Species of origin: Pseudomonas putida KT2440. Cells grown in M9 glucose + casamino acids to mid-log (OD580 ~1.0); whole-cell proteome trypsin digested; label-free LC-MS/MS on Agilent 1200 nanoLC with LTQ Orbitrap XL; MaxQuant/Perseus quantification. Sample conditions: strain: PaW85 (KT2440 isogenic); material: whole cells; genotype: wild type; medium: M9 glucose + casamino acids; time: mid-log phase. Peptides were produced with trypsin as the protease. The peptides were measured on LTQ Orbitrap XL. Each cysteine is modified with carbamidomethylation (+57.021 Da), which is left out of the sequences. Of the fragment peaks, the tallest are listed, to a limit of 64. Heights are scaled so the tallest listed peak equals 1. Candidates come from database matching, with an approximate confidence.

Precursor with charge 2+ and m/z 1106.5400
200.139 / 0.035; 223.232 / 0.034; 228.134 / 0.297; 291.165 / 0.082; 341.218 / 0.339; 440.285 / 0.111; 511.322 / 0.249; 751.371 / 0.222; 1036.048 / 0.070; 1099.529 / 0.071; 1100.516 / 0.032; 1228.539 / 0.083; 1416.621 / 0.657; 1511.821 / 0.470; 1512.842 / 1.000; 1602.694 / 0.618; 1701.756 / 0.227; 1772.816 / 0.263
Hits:
  QVLVAVWGMESNFGQFQGSK - 90%
Formula: C100H150N26O29S | Theoretical neutral mass: 2211.0783 Da | Mass error: -5.8 ppm | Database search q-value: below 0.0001 | Protein's organism: Pseudomonas putida | Measured neutral mass: 2211.065 Da
What each peak is: a2 (200.139) | b2 (228.134) | y3 (291.165) | b3 (341.218) | b4 (440.285) | b5 (511.322) | y7 (751.371) | y13 (1416.621) | y14 (1602.694) | y15 (1701.756) | y16 (1772.816)